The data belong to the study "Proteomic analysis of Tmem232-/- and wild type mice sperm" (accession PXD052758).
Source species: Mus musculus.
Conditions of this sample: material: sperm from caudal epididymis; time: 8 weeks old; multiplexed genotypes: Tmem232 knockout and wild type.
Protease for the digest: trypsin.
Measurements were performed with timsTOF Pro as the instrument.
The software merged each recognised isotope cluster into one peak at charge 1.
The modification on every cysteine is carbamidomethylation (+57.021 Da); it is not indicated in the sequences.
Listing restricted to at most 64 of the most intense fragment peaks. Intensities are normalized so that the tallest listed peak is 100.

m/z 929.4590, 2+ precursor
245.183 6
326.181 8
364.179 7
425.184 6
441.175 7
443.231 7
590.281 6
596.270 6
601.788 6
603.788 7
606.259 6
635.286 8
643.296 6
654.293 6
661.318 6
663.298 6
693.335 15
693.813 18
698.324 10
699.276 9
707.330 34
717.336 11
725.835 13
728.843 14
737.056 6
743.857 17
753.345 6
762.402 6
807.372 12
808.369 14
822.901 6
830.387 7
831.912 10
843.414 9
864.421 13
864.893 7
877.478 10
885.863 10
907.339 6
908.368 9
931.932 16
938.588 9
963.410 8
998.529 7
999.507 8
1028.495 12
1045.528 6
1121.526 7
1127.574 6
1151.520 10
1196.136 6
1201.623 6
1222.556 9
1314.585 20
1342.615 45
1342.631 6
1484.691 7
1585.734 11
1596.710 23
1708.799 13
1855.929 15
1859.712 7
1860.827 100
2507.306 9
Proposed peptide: YVGTWVHGQQEGAAELI [probable, 85%]
Molecular formula: C84H124N22O26
Share of listed intensity explained: 25%
Protein: Radial spoke head 1 homolog (Rsph1, Q8VIG3)
Location: 137-153
Taxon: Mus musculus
Cleavage: one end was not made by the enzyme
Peaks accounted for:
ion	m/z
b12+	1342.62
b13++	707.33
b15-NH3+	1596.71
b16-H2O+	1708.80
b9+	1028.50
b15++	807.37
b13-H2O++	698.32
b7+	843.41
b14+	1484.69
y2+	245.18
b12-NH3++	663.30
b11++	643.30